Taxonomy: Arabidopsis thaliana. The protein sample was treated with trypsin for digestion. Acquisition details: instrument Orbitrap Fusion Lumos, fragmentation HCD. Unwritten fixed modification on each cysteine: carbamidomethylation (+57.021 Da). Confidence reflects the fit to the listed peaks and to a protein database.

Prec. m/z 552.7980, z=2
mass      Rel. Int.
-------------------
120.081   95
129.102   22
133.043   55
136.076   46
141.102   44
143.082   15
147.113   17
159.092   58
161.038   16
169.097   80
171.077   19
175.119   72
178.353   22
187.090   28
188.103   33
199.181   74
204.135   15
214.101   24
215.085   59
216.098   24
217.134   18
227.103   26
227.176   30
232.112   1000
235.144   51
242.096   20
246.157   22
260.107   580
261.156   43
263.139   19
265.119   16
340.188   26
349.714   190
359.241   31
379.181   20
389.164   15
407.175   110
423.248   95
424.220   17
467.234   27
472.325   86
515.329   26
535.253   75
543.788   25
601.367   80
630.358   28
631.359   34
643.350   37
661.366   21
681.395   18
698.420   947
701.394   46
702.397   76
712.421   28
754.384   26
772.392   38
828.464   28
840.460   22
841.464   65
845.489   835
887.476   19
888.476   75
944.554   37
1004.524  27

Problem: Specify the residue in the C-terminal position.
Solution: It is arginine (R).

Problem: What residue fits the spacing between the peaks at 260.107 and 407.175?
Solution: A difference of 147.068 is observed; it matches phenylalanine (F), residue mass 147.068.

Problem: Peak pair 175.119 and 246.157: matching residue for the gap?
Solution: Gap 71.038: alanine (A), residue mass 71.037.

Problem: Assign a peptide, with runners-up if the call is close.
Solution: CVFPELLAR
Certainty: 99%
Next best: -

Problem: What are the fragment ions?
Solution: 120.081 (imm(F)), 133.043 (a1), 175.119 (y1), 199.181 (LL-CO internal), 227.103 (PE internal), 227.176 (LL internal), 232.112 (a2), 242.096 (b2-H2O), 246.157 (y2), 260.107 (b2), 340.188 (PEL internal), 349.714 (y6²⁺), 359.241 (y3), 379.181 (a3), 389.164 (b3-H2O), 407.175 (b3), 423.248 (y7²⁺), 472.325 (y4), 543.788 (prec-H2O²⁺), 601.367 (y5), 681.395 (y6-NH3), 698.420 (y6), 828.464 (y7-NH3), 845.489 (y7), 944.554 (y8)

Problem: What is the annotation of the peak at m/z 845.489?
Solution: You are looking at y7 at m/z 845.489, which corresponds to the last 7 residues (FPELLAR), charge 1+.

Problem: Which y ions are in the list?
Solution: y1, y2, y3, y4, y5, y6, y7 and y8.